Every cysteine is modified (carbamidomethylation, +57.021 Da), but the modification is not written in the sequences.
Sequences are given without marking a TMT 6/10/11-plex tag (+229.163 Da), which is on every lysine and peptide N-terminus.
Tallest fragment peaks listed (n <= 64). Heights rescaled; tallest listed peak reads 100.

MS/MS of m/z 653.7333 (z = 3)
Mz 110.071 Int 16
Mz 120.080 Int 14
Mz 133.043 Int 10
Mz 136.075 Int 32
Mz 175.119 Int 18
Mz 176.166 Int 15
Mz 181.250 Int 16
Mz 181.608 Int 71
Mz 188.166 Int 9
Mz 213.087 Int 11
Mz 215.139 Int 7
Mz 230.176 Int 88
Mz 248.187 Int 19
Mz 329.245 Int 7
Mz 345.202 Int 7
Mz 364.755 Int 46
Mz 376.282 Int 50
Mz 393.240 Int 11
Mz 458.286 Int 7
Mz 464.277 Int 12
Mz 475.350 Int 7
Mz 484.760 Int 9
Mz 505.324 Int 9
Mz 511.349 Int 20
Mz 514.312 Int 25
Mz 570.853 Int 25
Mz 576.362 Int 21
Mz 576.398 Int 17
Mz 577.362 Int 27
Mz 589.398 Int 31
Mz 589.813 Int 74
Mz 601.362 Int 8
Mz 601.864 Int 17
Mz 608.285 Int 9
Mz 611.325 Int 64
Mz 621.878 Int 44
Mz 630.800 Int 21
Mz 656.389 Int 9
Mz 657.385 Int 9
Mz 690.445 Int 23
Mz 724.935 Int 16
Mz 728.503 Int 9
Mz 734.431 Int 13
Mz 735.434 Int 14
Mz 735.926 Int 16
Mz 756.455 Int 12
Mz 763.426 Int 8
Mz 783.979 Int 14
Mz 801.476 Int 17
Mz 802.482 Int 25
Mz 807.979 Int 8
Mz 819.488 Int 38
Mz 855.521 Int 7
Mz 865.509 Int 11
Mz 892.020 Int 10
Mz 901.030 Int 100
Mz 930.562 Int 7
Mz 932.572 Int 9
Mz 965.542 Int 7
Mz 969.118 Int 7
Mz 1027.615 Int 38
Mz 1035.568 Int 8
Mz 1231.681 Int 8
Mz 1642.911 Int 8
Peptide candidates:
1. YALLEIPSDKVPR (0.99)
Theoretical neutral mass: 1958.1606 Da; Intensity explained: 28%; Bond coverage: 9 of 12; Protein match: Polyphosphate kinase (ppk, P0A7B2); Observed mass: 1958.178 Da; Residues whose order the peaks leave open: S8-D9, K10-P12
What each peak is: 136.075 Imm-Y | 175.119 y1 | 364.755 y4²⁺ | 393.240 b1 | 464.277 b2 | 514.312 y7²⁺ | 570.853 y8²⁺ | 577.362 b3 | 657.385 internal-PSDK | 690.445 b4 | 728.503 y4 | 756.455 internal-PSDKV | 783.979 y12²⁺ | 801.476 b5-H2O | 819.488 b5 | 930.562 y6 | 932.572 b6 | 1027.615 y7 | 1231.681 b9

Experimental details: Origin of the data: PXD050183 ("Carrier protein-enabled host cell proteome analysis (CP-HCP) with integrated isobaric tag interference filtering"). organism=Escherichia coli. Experimental condition: strain: DH5-alpha; material: cell lysate digest; medium: LB broth. Proteins were digested with trypsin. Tandem mass spectra were obtained on Orbitrap Fusion by means of HCD fragmentation.